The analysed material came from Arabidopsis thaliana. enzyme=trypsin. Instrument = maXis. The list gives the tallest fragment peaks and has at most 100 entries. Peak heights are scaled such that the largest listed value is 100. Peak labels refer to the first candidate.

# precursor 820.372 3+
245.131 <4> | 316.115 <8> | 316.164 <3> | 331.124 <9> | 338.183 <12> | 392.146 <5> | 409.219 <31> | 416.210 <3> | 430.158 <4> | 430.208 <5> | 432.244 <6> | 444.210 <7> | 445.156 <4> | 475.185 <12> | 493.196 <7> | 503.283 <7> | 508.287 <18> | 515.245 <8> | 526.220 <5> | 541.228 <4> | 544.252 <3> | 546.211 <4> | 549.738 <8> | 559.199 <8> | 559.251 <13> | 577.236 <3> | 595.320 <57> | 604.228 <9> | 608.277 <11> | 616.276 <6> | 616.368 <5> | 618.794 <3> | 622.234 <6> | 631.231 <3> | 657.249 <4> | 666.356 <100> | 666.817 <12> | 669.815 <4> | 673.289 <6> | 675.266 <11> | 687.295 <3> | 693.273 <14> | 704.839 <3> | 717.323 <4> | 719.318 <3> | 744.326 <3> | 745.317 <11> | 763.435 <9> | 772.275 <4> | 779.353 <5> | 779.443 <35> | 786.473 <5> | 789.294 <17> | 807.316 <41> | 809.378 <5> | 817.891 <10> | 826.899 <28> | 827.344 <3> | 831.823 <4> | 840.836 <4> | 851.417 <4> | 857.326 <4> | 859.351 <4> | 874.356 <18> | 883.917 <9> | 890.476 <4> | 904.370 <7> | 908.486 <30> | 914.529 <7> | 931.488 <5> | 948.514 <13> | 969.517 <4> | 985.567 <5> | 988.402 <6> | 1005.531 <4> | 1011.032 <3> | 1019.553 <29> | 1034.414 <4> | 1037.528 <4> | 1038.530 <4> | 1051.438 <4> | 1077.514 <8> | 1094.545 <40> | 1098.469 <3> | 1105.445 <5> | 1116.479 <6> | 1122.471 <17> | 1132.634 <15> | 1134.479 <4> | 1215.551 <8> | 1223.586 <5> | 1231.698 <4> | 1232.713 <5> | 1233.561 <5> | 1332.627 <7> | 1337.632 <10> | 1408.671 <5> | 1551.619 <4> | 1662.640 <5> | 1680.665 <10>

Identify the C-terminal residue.
Arginine (R).

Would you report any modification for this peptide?
Modifications to report: none.

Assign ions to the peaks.
y2 338.18; y3 409.22; y4 508.29; y5 595.32; y6 666.36; y7 779.44; y8 908.49; y9 1037.53; y10 1094.55; y11 1223.59; y12 1337.63; y13 1408.67; y13(2+) 704.84; y15(2+) 826.90; y16(2+) 883.92; b4 493.20; b5 622.23; b6 693.27; b7 807.32; b8 904.37; b9 1051.44; b10 1122.47; b14 1551.62; b15 1680.67; y8-H2O 890.48; y10-NH3 1077.51; y15-H2O(2+) 817.89; b4-H2O 475.19; b5-H2O 604.23; b6-H2O 675.27; b9-NH3 1034.41; b10-NH3 1105.45; b15-H2O 1662.64; internal-PF 245.13; internal-DEA 316.12; internal-PFA 316.16; internal-FDE 392.15; internal-DEAN 430.16; internal-ANPF 430.21; internal-EGEE 445.16; internal-PFANE 559.25; internal-PFANEG 616.28; y9 iso1 1038.53

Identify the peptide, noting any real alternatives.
{"ETFDEANPFANEGEEIASVAYR": "99%"}